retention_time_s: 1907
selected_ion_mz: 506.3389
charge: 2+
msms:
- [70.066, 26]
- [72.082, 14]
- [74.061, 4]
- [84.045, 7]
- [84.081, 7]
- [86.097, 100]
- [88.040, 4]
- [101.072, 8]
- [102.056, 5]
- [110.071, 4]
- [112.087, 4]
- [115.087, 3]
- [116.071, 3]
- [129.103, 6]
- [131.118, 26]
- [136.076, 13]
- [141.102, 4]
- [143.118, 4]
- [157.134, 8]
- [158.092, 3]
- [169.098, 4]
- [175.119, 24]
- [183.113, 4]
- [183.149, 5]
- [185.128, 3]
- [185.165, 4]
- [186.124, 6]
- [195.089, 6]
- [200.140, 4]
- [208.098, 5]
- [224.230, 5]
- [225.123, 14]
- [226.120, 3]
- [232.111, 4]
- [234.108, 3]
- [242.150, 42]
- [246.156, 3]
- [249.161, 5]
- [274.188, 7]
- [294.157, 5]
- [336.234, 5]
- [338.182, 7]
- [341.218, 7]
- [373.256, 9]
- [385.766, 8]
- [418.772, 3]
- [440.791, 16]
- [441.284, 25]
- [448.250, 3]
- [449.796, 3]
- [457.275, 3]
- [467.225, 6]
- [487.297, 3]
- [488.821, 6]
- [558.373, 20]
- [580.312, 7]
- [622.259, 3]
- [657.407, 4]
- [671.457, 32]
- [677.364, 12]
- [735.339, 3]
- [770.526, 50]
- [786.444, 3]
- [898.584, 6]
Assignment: IQVIK(cam)VVR
Estimated probability: 90%
Alternative assignments: none in contention
Theoretical neutral mass: 1010.6600 Da | Cleavages seen: 7 of 7 | Protein match: Large ribosomal subunit protein bL12 (rplL, A0ABY6I9Y2) | Observed mass: 1010.663 Da | Residues the ladder does not order: none
Peaks accounted for: 72.082 immonium V; 84.045 immonium Q-NH3; 86.097 immonium L/I; 101.072 immonium Q; 112.087 immonium R-NH3; 158.092 y1-NH3; 175.119 y1; 225.123 b2-NH3; 242.150 b2; 274.188 y2; 336.234 y5 2+; 341.218 b3; 373.256 y3; 385.766 y6 2+; 441.284 y7-NH3 2+; 449.796 y7 2+; 558.373 y4; 671.457 y5; 770.526 y6; 898.584 y7

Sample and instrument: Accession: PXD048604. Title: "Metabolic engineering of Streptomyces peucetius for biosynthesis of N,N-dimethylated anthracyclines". Origin (species): Streptomyces peucetius subsp. caesius. For digestion, trypsin was used. Run on Q Exactive HF, fragmented with HCD.